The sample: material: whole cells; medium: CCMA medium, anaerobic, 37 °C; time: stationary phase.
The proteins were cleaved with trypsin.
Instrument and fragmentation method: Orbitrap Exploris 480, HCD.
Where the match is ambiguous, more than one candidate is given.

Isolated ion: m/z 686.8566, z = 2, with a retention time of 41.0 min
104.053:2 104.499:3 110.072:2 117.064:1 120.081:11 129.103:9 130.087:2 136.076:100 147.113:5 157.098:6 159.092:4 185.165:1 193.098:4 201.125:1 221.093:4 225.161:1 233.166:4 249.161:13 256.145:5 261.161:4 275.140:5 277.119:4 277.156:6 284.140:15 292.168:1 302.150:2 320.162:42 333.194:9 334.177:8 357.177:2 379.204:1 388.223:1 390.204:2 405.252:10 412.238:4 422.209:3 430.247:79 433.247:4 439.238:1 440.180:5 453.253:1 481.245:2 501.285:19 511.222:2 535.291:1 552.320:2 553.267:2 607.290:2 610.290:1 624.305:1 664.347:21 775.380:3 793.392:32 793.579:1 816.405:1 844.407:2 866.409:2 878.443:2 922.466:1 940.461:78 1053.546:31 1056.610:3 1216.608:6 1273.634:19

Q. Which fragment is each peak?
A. y1 (147.113) | y2 (333.194) | y3 (430.247) | y4 (501.285) | y5 (664.347) | y6 (793.392) | y7 (940.461) | y8 (1053.546) | y9 (1216.608) | y10 (1273.634) | b2 (157.098) | b3 (320.162) | b4 (433.247) | y1-17 (130.087) | y3-18 (412.238) | y6-18 (775.380) | b3-18 (302.150) | a2 (129.103) | a3 (292.168) | a4 (405.252) | GY-28 internal (193.098) | GY internal (221.093) | LF-28 internal (233.166) | YL-28 internal (249.161) | PW-28 internal (256.145) | LF internal (261.161) | FE internal (277.119) | YL internal (277.156) | PW internal (284.140) | GYL internal (334.177) | LFE internal (390.204) | FEY internal (440.180) | GYLF internal (481.245) | FEYA internal (511.222) | YLFE internal (553.267) | F immonium (120.081) | Y immonium (136.076) | W immonium (159.092)

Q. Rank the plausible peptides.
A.
1) VGYLFEYAPWK, 99%